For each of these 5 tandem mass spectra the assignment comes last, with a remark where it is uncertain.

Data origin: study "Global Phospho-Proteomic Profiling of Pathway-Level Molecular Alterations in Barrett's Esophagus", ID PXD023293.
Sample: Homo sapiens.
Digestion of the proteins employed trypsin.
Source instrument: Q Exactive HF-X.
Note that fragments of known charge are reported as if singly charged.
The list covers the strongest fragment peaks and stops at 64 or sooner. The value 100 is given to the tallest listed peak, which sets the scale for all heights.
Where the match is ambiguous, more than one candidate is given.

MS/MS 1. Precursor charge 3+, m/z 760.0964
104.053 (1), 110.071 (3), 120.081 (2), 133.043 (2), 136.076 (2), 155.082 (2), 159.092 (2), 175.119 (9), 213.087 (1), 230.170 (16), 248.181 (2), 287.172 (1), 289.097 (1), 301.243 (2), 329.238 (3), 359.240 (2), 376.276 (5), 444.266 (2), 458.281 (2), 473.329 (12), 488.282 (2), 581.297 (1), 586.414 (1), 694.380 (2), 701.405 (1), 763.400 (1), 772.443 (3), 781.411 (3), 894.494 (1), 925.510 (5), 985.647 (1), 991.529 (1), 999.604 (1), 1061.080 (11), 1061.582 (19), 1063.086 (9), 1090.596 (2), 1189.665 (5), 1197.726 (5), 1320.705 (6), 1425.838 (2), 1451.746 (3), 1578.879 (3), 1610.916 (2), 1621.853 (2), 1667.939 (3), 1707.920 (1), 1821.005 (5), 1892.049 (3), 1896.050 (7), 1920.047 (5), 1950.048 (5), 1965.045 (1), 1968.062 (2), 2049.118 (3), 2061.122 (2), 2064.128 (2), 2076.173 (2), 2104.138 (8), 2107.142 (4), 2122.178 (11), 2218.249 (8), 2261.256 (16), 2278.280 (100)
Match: (+229.16)-VELEAALQQAK(+229.16)EELAR with a sodium ion in place of a proton (+21.982 Da) (unlocalised) (0.40)
Interpreted peaks:
104.053 1 unassigned
110.071 3 unassigned
120.081 2 unassigned
133.043 2 unassigned
136.076 2 unassigned
155.082 2 unassigned
159.092 2 unassigned
175.119 9 y1
213.087 1 unassigned
230.170 16 intact tag
248.181 2 unassigned
287.172 1 unassigned
289.097 1 unassigned
301.243 2 a1
329.238 3 b1
359.240 2 y3
376.276 5 unassigned
444.266 2 unassigned
458.281 2 b2
473.329 12 unassigned
488.282 2 y4
581.297 1 unassigned
586.414 1 unassigned
694.380 2 unassigned
701.405 1 unassigned
763.400 1 unassigned
772.443 3 unassigned
781.411 3 unassigned
894.494 1 unassigned
925.510 5 unassigned
985.647 1 unassigned
991.529 1 unassigned
999.604 1 unassigned
1061.080 11 unassigned
1061.582 19 unassigned
1063.086 9 unassigned
1090.596 2 unassigned
1189.665 5 unassigned
1197.726 5 unassigned
1320.705 6 unassigned
1425.838 2 unassigned
1451.746 3 unassigned
1578.879 3 y12
1610.916 2 unassigned
1621.853 2 unassigned
1667.939 3 unassigned
1707.920 1 y13
1821.005 5 y14
1892.049 3 a13
1896.050 7 unassigned
1920.047 5 b13
1950.048 5 y15
1965.045 1 unassigned
1968.062 2 unassigned
2049.118 3 unassigned
2061.122 2 unassigned
2064.128 2 unassigned
2076.173 2 unassigned
2104.138 8 unassigned
2107.142 4 unassigned
2122.178 11 unassigned
2218.249 8 unassigned
2261.256 16 unassigned
2278.280 100 prec

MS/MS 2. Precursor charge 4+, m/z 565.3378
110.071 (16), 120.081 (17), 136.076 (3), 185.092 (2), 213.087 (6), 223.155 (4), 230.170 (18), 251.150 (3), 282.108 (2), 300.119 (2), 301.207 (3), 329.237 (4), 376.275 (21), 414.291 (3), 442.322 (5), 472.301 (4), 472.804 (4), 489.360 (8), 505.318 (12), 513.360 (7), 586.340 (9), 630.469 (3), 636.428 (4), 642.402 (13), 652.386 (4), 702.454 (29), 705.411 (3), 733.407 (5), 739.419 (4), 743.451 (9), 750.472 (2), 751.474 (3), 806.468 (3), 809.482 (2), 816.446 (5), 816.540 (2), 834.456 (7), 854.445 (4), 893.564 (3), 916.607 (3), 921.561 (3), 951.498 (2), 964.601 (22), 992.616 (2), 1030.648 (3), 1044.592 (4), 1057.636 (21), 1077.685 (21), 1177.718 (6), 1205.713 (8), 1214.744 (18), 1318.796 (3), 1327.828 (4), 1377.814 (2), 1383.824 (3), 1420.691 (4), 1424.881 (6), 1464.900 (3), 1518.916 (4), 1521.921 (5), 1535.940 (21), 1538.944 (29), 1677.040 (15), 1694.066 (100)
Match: (+229.16)-ALN(+0.98)GFTPLHIAC(+57.02)K(+229.16)K(+229.16) (0.95)
Interpreted peaks:
110.071 16 immonium H
120.081 17 immonium F
136.076 3 unassigned
185.092 2 unassigned
213.087 6 unassigned
223.155 4 unassigned
230.170 18 intact tag
251.150 3 unassigned
282.108 2 unassigned
300.119 2 unassigned
301.207 3 b1
329.237 4 unassigned
376.275 21 y1
414.291 3 b2
442.322 5 unassigned
472.301 4 unassigned
472.804 4 unassigned
489.360 8 unassigned
505.318 12 unassigned
513.360 7 unassigned
586.340 9 b4
630.469 3 unassigned
636.428 4 unassigned
642.402 13 unassigned
652.386 4 unassigned
702.454 29 unassigned
705.411 3 a5
733.407 5 b5
739.419 4 unassigned
743.451 9 unassigned
750.472 2 unassigned
751.474 3 unassigned
806.468 3 unassigned
809.482 2 unassigned
816.446 5 b6-H2O
816.540 2 unassigned
834.456 7 b6
854.445 4 unassigned
893.564 3 y3
916.607 3 unassigned
921.561 3 unassigned
951.498 2 unassigned
964.601 22 y4
992.616 2 unassigned
1030.648 3 unassigned
1044.592 4 b8
1057.636 21 unassigned
1077.685 21 y5
1177.718 6 unassigned
1205.713 8 unassigned
1214.744 18 y6
1318.796 3 unassigned
1327.828 4 y7
1377.814 2 unassigned
1383.824 3 unassigned
1420.691 4 unassigned
1424.881 6 y8
1464.900 3 unassigned
1518.916 4 unassigned
1521.921 5 unassigned
1535.940 21 unassigned
1538.944 29 unassigned
1677.040 15 unassigned
1694.066 100 unassigned

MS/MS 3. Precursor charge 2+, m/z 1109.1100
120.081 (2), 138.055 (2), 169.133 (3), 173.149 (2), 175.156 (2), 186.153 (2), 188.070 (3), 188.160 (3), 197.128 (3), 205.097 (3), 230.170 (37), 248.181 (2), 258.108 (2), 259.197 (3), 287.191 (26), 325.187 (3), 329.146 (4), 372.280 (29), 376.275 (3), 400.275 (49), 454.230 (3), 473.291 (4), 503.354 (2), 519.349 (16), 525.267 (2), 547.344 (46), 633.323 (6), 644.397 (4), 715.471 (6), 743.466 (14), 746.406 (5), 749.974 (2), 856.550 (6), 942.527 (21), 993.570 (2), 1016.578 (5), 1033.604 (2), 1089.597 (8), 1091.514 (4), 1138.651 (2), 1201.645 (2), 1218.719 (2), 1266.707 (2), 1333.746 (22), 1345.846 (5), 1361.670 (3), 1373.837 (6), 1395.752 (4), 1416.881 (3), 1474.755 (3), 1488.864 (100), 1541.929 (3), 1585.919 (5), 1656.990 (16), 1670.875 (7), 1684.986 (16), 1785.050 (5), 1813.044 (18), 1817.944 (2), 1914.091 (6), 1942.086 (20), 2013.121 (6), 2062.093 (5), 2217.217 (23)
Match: (+229.16)-GIFPVLC(+57.02)K(+229.16)DPVQEAW (0.99)
Interpreted peaks:
120.081 2 immonium F
138.055 2 unassigned
169.133 3 internal PV-CO
173.149 2 unassigned
175.156 2 unassigned
186.153 2 unassigned
188.070 3 unassigned
188.160 3 unassigned
197.128 3 internal PV
205.097 3 y1
230.170 37 intact tag
248.181 2 unassigned
258.108 2 internal QE
259.197 3 a1
287.191 26 b1
325.187 3 internal PVQ
329.146 4 internal QEA
372.280 29 a2
376.275 3 unassigned
400.275 49 b2
454.230 3 internal PVQE
473.291 4 internal K(+229.16)D
503.354 2 unassigned
519.349 16 a3
525.267 2 internal PVQEA
547.344 46 b3
633.323 6 internal C(+57.02)K(+229.16)D
644.397 4 b4
715.471 6 a5
743.466 14 b5
746.406 5 internal LC(+57.02)K(+229.16)D
749.974 2 unassigned
856.550 6 b6
942.527 21 internal PVLC(+57.02)K(+229.16)D
993.570 2 unassigned
1016.578 5 b7
1033.604 2 unassigned
1089.597 8 unassigned
1091.514 4 unassigned
1138.651 2 unassigned
1201.645 2 y8
1218.719 2 unassigned
1266.707 2 unassigned
1333.746 22 unassigned
1345.846 5 a8
1361.670 3 y9
1373.837 6 b8
1395.752 4 unassigned
1416.881 3 unassigned
1474.755 3 y10
1488.864 100 b9
1541.929 3 unassigned
1585.919 5 b10
1656.990 16 a11
1670.875 7 y12
1684.986 16 b11
1785.050 5 a12
1813.044 18 b12
1817.944 2 y13
1914.091 6 a13
1942.086 20 b13
2013.121 6 b14
2062.093 5 unassigned
2217.217 23 prec

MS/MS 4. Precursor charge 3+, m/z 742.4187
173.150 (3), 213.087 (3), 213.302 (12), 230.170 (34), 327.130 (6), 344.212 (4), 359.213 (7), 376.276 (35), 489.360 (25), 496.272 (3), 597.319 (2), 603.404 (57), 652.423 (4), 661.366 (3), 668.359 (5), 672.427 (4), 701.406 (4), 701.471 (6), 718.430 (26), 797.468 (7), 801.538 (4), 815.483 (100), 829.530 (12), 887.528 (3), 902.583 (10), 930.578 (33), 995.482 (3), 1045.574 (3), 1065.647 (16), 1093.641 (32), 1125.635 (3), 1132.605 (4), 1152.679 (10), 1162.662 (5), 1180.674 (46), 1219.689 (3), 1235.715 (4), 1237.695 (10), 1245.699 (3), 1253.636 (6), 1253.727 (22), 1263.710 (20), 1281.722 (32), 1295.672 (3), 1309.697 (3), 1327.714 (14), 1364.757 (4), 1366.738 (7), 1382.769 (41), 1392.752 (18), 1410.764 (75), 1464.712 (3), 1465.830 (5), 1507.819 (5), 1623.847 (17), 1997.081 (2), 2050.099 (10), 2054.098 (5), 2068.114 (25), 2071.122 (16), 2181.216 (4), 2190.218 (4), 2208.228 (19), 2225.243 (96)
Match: (+229.16)-NK(+229.16)QTYSTEPN(+0.98)NLK(+229.16) (0.98)
Interpreted peaks:
173.150 3 unassigned
213.087 3 internal PN(+0.98)
213.302 12 unassigned
230.170 34 intact tag
327.130 6 internal PN(+0.98)N
344.212 4 b1
359.213 7 unassigned
376.276 35 y1
489.360 25 y2
496.272 3 unassigned
597.319 2 unassigned
603.404 57 y3
652.423 4 unassigned
661.366 3 unassigned
668.359 5 unassigned
672.427 4 unassigned
701.406 4 y4-NH3
701.471 6 b2
718.430 26 y4
797.468 7 unassigned
801.538 4 a3
815.483 100 y5
829.530 12 b3
887.528 3 unassigned
902.583 10 a4
930.578 33 b4
995.482 3 unassigned
1045.574 3 y7
1065.647 16 a5
1093.641 32 b5
1125.635 3 unassigned
1132.605 4 y8
1152.679 10 a6
1162.662 5 b6-H2O
1180.674 46 b6
1219.689 3 unassigned
1235.715 4 unassigned
1237.695 10 unassigned
1245.699 3 unassigned
1253.636 6 unassigned
1253.727 22 a7
1263.710 20 b7-H2O
1281.722 32 b7
1295.672 3 y9
1309.697 3 unassigned
1327.714 14 unassigned
1364.757 4 unassigned
1366.738 7 unassigned
1382.769 41 a8
1392.752 18 b8-H2O
1410.764 75 b8
1464.712 3 unassigned
1465.830 5 unassigned
1507.819 5 b9
1623.847 17 unassigned
1997.081 2 unassigned
2050.099 10 unassigned
2054.098 5 unassigned
2068.114 25 unassigned
2071.122 16 unassigned
2181.216 4 unassigned
2190.218 4 unassigned
2208.228 19 unassigned
2225.243 96 prec

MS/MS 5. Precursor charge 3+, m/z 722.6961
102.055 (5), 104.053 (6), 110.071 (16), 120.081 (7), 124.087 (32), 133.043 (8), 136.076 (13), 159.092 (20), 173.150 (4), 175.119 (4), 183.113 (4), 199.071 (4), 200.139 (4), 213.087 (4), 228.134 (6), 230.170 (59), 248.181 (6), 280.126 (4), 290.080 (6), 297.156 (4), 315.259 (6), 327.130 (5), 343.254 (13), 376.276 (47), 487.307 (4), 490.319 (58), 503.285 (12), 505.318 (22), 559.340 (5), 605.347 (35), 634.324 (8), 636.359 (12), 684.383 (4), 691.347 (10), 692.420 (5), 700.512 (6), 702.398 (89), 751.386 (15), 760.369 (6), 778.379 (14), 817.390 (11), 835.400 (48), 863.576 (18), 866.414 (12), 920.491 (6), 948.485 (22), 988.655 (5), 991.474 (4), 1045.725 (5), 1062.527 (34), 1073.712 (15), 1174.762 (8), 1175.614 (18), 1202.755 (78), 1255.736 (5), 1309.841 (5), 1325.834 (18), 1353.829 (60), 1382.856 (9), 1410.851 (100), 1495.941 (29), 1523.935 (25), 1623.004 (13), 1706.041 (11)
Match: (+229.16)-LC(+57.02)MGSGLNLC(+57.02)EPN(+0.98)NK(+229.16) (0.98)
Interpreted peaks:
102.055 5 immonium E
104.053 6 immonium M
110.071 16 unassigned
120.081 7 unassigned
124.087 32 unassigned
133.043 8 immonium C(cam)
136.076 13 unassigned
159.092 20 unassigned
173.150 4 unassigned
175.119 4 unassigned
183.113 4 unassigned
199.071 4 unassigned
200.139 4 unassigned
213.087 4 unassigned
228.134 6 unassigned
230.170 59 intact tag
248.181 6 unassigned
280.126 4 unassigned
290.080 6 unassigned
297.156 4 unassigned
315.259 6 a1
327.130 5 internal PN(+0.98)N
343.254 13 b1
376.276 47 y1
487.307 4 unassigned
490.319 58 y2
503.285 12 b2
505.318 22 unassigned
559.340 5 unassigned
605.347 35 y3
634.324 8 b3
636.359 12 unassigned
684.383 4 y4-H2O
691.347 10 b4
692.420 5 unassigned
700.512 6 unassigned
702.398 89 y4
751.386 15 unassigned
760.369 6 b5-H2O
778.379 14 b5
817.390 11 b6-H2O
835.400 48 b6
863.576 18 unassigned
866.414 12 unassigned
920.491 6 a7
948.485 22 b7
988.655 5 unassigned
991.474 4 y6
1045.725 5 unassigned
1062.527 34 b8
1073.712 15 unassigned
1174.762 8 unassigned
1175.614 18 b9
1202.755 78 unassigned
1255.736 5 unassigned
1309.841 5 unassigned
1325.834 18 unassigned
1353.829 60 unassigned
1382.856 9 unassigned
1410.851 100 unassigned
1495.941 29 unassigned
1523.935 25 unassigned
1623.004 13 unassigned
1706.041 11 unassigned